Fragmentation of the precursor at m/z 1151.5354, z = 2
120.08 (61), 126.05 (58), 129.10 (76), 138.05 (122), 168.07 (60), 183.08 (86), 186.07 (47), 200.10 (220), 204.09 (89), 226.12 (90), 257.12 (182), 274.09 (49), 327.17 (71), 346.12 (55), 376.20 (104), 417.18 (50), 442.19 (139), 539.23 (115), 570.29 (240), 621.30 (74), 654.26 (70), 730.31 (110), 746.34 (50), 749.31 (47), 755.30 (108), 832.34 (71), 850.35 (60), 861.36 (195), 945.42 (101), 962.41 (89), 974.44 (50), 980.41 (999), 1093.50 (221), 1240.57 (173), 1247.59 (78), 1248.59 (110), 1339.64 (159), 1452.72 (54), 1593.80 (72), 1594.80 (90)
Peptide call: AQGFTEDTIVFLPQTDKC[Carbamidomethyl]MT, 99%
Monoisotopic mass: 2301.0657 Da | Matched intensity: 72% | Bonds covered: 11 of 19 | Neutral mass: 2301.056 Da
Marked peaks:
539.23 → y(4)
654.26 → y(5)
755.30 → y(6)
980.41 → y(8)
1093.50 → y(9)
1240.57 → y(10)
1339.64 → y(11)
1452.72 → y(12)
200.10 → b(2)
257.12 → b(3)
749.31 → b(7)
850.35 → b(8)
962.41 → y(8)-H2O
183.08 → b(2)-NH3
832.34 → b(8)-H2O
945.42 → b(9)-H2O
226.12 → int(PQ)
327.17 → int(PQT)
346.12 → int(TED)
442.19 → int(PQTD)
570.29 → int(PQTDK)
730.31 → int(PQTDKC[Carbamidomethyl])
120.08 → Imm-F

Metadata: The sample originates from Homo sapiens. The sample: material: urine; clinical group: healthy; extract: protein fraction (ultrafiltration retentate, digested); fraction: fraction 3-5; method: LC-MS/MS, Q Exactive. MS/MS fragmentation: HCD.